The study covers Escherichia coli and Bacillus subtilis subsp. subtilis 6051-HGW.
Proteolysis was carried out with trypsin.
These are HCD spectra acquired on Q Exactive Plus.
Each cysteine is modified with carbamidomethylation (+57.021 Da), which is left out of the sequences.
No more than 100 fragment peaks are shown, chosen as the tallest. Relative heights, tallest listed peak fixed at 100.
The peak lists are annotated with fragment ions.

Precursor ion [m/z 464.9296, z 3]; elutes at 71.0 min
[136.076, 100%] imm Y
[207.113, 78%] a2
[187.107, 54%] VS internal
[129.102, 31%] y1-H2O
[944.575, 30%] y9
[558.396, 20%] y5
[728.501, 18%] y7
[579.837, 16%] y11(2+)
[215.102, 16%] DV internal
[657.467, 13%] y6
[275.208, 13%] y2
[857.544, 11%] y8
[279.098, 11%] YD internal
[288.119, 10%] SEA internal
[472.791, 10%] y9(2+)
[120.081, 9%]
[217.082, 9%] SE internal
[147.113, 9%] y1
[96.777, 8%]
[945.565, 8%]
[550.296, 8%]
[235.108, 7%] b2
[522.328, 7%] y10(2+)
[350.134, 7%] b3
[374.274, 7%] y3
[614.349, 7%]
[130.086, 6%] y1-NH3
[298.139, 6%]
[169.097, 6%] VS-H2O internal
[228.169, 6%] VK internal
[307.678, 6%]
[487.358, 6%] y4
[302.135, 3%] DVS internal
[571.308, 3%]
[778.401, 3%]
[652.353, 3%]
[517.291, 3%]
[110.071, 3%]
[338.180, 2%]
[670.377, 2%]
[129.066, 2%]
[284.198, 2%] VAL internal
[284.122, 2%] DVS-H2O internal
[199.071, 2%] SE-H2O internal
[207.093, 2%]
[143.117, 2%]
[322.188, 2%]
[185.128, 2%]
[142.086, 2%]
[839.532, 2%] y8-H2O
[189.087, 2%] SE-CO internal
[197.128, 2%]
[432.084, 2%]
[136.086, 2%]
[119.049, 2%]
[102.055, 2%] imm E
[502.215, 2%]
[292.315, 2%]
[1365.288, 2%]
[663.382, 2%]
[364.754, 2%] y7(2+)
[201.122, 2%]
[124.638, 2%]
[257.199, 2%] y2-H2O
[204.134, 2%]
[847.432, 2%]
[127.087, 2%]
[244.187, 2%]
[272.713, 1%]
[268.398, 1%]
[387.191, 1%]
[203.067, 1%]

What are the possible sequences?
AYDVSEAVALVKK [99%]
Likely co-fragmented peptide: IAHIDIDPAEIGK/3 at m/z 464.59, with b2 at 185.128 | y2 at 204.134 | b3 at 322.188 | b5 at 550.296 | y6 at 614.349 | b6 at 663.382